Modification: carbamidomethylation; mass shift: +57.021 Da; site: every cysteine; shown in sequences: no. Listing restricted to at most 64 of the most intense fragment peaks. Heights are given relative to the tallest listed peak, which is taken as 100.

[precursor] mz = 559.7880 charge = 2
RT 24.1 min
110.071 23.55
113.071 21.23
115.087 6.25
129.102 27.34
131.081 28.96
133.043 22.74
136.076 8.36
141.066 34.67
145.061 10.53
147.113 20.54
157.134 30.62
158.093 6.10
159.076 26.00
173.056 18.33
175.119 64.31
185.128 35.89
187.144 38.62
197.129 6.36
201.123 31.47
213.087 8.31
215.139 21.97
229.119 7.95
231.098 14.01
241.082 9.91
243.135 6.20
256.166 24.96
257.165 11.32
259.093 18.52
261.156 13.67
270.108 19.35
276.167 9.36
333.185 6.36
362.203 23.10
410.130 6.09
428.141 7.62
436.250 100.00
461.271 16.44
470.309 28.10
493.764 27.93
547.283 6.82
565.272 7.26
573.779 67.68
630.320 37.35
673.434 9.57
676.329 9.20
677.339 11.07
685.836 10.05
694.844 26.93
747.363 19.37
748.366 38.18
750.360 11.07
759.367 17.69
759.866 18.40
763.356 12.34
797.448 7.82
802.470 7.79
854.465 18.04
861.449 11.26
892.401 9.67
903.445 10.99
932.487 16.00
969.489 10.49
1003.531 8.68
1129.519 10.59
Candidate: LEIDTSAQNK, probability 0.90
Mods: none; Molecular formula: C46H79N13O19; Matched intensity: 12%; From protein: Bone morphogenetic protein 10 (BMP10, O95393); Protein positions: 239-248; Protein's organism: Homo sapiens; Observed mass: 1117.561 Da; Order not shown by the fragments: L1-E2, D4-T5, S6-Q8
Ions assigned: 630.320 (y(6)-H2O), 129.102 (y(1)-H2O), 215.139 (a(2)), 147.113 (y(1)), 261.156 (y(2)), 763.356 (y(7)), 547.283 (y(5)), 243.135 (b(2))

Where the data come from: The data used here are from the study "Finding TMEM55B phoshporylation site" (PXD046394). Sampled organism(s): Homo sapiens. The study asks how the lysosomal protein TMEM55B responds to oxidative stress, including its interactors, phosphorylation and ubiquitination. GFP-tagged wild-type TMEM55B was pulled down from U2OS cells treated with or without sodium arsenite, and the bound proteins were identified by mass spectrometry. The sample: strain: U2OS; material: cells; genotype: TMEM55B wild type-GFP expression (adenovirus); extract: GFP pull-down, gel band, chymotrypsin digest. How were the spectra acquired? On Orbitrap Fusion Lumos, using HCD.